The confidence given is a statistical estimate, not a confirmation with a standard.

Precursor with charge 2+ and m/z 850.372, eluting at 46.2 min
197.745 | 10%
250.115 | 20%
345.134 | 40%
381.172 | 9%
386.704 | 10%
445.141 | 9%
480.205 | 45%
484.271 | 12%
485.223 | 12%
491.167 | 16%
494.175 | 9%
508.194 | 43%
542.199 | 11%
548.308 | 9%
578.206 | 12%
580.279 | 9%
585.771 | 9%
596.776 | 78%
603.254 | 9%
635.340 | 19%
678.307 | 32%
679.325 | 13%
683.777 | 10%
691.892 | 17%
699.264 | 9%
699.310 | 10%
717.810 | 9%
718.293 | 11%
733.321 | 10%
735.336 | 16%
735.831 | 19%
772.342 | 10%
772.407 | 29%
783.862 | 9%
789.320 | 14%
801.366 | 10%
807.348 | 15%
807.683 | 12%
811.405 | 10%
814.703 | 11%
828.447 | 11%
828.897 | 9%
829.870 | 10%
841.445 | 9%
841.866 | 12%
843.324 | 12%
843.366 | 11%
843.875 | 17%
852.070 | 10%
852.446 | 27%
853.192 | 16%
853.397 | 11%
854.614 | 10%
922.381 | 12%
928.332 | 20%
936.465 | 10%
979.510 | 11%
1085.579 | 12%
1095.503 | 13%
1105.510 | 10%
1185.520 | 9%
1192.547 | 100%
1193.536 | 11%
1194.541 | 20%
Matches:
1. TENYPC[Carbamidomethyl]YHSYLPR 0.99
Mods: carbamidomethylation on C6
Chemical formula: C76H106N20O23S
Monoisotopic mass: 1698.7460 Da
Share of listed intensity explained: 47%
Bonds covered: 7 of 12
Measured neutral mass: 1698.729 Da
Peptide ends: one end was not made by the enzyme
Order not fixed by the main ion series: T1-E2, C6-Y7, Y10-R13
What each peak is:
197.745 | 10% none
250.115 | 20% none
345.134 | 40% b3
381.172 | 9% none
386.704 | 10% y6++
445.141 | 9% none
480.205 | 45% a4
484.271 | 12% none
485.223 | 12% none
491.167 | 16% b4-NH3
494.175 | 9% none
508.194 | 43% b4
542.199 | 11% none
548.308 | 9% y4
578.206 | 12% none
580.279 | 9% none
585.771 | 9% none
596.776 | 78% y9++
603.254 | 9% none
635.340 | 19% y5
678.307 | 32% y10++
679.325 | 13% none
683.777 | 10% none
691.892 | 17% none
699.264 | 9% none
699.310 | 10% none
717.810 | 9% none
718.293 | 11% none
733.321 | 10% none
735.336 | 16% y11++
735.831 | 19% y11++ isotope
772.342 | 10% none
772.407 | 29% y6
783.862 | 9% none
789.320 | 14% none
801.366 | 10% none
807.348 | 15% none
807.683 | 12% none
811.405 | 10% none
814.703 | 11% none
828.447 | 11% none
828.897 | 9% none
829.870 | 10% none
841.445 | 9% none
841.866 | 12% parent-NH3++
843.324 | 12% none
843.366 | 11% none
843.875 | 17% none
852.070 | 10% none
852.446 | 27% none
853.192 | 16% none
853.397 | 11% none
854.614 | 10% none
922.381 | 12% none
928.332 | 20% b7
936.465 | 10% none
979.510 | 11% none
1085.579 | 12% none
1095.503 | 13% y8
1105.510 | 10% none
1185.520 | 9% none
1192.547 | 100% y9
1193.536 | 11% none
1194.541 | 20% none

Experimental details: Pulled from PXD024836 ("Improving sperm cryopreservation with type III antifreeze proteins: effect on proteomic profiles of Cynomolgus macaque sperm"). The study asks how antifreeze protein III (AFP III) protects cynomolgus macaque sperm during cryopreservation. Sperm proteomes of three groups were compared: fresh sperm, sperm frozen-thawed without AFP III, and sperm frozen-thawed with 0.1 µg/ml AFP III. Conditions of this sample: organism: Macaca fascicularis; material: sperm. Protease used: trypsin. Measurements were performed with timsTOF Pro as the instrument.